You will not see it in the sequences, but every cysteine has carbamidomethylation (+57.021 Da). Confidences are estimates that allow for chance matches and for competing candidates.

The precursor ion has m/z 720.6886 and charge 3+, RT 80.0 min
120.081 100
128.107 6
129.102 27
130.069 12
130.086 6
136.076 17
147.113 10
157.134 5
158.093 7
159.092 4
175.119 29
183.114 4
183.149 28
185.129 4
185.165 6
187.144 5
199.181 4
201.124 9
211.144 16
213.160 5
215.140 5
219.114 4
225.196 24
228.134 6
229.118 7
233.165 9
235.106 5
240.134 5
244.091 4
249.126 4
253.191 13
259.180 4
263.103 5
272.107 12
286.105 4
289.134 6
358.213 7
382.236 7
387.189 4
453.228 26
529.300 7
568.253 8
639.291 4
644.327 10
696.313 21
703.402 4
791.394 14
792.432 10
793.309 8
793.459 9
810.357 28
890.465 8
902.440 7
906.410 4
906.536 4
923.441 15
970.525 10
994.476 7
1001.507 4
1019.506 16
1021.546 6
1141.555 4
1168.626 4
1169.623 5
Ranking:
- KETGLDFVEFALNGADFMR: 99%
Formula: C97H146N24O30S; Precursor error: +3.8 ppm; From protein: Conserved domain protein (TDE_1664, Q73M46); Species: Treponema denticola; Precursor neutral mass: 2159.044 Da; Order not shown by the fragments: K1-L5, F17-M18
Peaks accounted for: y(1) = 175.119; y(3) = 453.228; y(4) = 568.253; y(5) = 639.291; y(6) = 696.313; y(7) = 810.357; y(8) = 923.441; y(9) = 994.476; y(10) = 1141.555; b(5) = 529.300; b(6) = 644.327; b(7) = 791.394; b(8) = 890.465; b(9) = 1019.506; y(1)-NH3 = 158.093; y(2)-NH3 = 289.134; y(8)-NH3 = 906.410; b(2)-H2O = 240.134; int(AL-CO) = 157.134; int(AL) = 185.129; int(LD-CO) = 201.124; int(FA) = 219.114; int(LN) = 228.134; int(LD) = 229.118; int(DF-CO) = 235.106; int(GAD) = 244.091; int(DF) = 263.103; int(TGLD) = 387.189; immonium F = 120.081

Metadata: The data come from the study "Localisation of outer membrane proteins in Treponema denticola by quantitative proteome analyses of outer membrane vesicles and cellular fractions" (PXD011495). The sample originates from Treponema denticola ATCC 35405. The sample: strain: ATCC 35405. The enzyme used for digestion was trypsin. Mass spectrometer Q Exactive, fragmentation HCD.